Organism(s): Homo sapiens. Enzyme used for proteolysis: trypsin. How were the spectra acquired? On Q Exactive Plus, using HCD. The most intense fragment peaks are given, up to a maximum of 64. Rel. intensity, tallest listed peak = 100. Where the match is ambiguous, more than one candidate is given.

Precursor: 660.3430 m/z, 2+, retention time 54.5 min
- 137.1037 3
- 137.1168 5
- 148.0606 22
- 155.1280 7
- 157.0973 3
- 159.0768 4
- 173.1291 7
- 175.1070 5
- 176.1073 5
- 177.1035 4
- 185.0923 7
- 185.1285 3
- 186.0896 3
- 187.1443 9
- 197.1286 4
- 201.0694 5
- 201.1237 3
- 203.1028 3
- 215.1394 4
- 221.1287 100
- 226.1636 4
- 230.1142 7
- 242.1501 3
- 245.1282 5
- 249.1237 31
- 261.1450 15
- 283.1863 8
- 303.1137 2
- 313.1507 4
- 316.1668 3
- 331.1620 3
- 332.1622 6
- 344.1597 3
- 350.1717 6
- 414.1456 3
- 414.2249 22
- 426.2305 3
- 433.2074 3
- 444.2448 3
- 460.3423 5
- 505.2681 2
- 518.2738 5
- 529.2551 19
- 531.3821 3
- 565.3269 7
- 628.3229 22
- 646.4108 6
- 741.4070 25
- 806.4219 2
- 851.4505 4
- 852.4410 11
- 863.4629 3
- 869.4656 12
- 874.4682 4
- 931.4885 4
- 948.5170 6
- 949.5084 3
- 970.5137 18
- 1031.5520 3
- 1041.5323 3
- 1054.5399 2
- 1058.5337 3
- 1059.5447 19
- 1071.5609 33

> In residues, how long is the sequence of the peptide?
A total of 12 residues.

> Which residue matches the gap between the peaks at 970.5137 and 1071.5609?
Measured gap 101.0472 versus residue mass 101.0477: a match to threonine (T).

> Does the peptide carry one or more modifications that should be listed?
Yes, it is modified: a heavy SILAC label on K12.

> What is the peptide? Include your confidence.
TFTTQLVDMGAK(+8), probability 0.99

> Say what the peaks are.
y1 = 155.1280 | y2 = 226.1636 | y3 = 283.1863 | y4 = 414.2249 | y5 = 529.2551 | y6 = 628.3229 | y7 = 741.4070 | y8 = 869.4656 | y9 = 970.5137 | y10 = 1071.5609 | b2 = 249.1237 | b3 = 350.1717 | y1-H2O = 137.1168 | y8-H2O = 851.4505 | y8-NH3 = 852.4410 | y8-H2O++ = 426.2305 | y10-NH3 = 1054.5399 | b3-H2O = 332.1622 | b4-H2O = 433.2074 | a2 = 221.1287 | int(TT-CO) = 175.1070 | int(TT-H2O) = 185.0923 | int(TT) = 203.1028 | int(TQ) = 230.1142 | int(QL) = 242.1501 | int(TTQ-H2O) = 313.1507 | int(TTQ) = 331.1620 | int(TTQL) = 444.2448

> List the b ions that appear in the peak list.
b2 and b3.

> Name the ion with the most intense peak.
m/z 221.1287: a2, the first 2 residues (TF), charge 1+, minus CO.

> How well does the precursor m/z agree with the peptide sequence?
The expected m/z is 660.3414, making the error +2.4 ppm.